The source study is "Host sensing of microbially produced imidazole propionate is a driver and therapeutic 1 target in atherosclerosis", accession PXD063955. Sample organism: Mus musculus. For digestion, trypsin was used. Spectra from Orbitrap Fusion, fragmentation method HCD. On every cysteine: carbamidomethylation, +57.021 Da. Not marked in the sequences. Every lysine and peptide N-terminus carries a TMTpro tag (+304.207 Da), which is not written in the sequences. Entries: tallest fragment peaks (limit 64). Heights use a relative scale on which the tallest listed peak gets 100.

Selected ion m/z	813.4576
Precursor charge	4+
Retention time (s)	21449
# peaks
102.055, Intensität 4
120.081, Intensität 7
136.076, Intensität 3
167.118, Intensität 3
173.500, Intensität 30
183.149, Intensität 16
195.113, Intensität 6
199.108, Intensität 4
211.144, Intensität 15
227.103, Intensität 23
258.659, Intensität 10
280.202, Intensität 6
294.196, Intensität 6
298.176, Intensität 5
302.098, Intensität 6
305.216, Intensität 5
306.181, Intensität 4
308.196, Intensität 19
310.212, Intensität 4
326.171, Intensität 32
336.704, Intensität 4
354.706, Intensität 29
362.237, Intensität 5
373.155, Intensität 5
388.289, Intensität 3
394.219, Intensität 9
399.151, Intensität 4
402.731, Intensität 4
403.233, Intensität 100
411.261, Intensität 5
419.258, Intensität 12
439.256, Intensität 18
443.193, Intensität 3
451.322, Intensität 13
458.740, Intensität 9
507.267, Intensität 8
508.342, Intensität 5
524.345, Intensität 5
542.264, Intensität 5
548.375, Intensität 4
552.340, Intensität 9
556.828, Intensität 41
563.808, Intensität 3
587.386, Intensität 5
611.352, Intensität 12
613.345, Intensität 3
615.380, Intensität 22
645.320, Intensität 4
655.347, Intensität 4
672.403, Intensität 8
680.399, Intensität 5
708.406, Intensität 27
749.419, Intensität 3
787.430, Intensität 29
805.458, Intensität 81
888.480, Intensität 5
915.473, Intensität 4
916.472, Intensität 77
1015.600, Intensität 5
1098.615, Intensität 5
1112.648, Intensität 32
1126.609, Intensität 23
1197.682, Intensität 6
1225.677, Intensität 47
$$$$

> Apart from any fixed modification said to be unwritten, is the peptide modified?
No, nothing to report.

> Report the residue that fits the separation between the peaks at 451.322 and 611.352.
A difference of 160.030 is observed; it matches cysteine (C) with carbamidomethylation, residue mass 160.031.

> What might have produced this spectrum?
GGPVGDEPLVPEVILQSFPPLPPCK
Match confidence: 99%

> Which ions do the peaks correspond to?
y1 451.322, y2 611.352, y2^2+ 306.181, y3 708.406, y3^2+ 354.706, y4 805.458, y4^2+ 403.233, y6 1015.600, y7 1112.648, y7^2+ 556.828, b1 362.237, b2 419.258, b4 615.380, b5 672.403, b6 787.430, b7 916.472, b9 1126.609, b10 1225.677, a4 587.386, a7 888.480, a9 1098.615, a10 1197.682, int(PP-CO) 167.118, int(PL-CO) 183.149, int(PP) 195.113, int(EP-CO) 199.108, int(PL) 211.144, int(EP) 227.103, int(GDE) 302.098, int(PPL) 308.196, int(PLV) 310.212, int(VPE) 326.171, int(GDEP) 399.151, int(EPLV) 439.256, int(PEVIL) 552.340, int(PEVILQ) 680.399, imm(E) 102.055, imm(F) 120.081, cleaved tag 305.216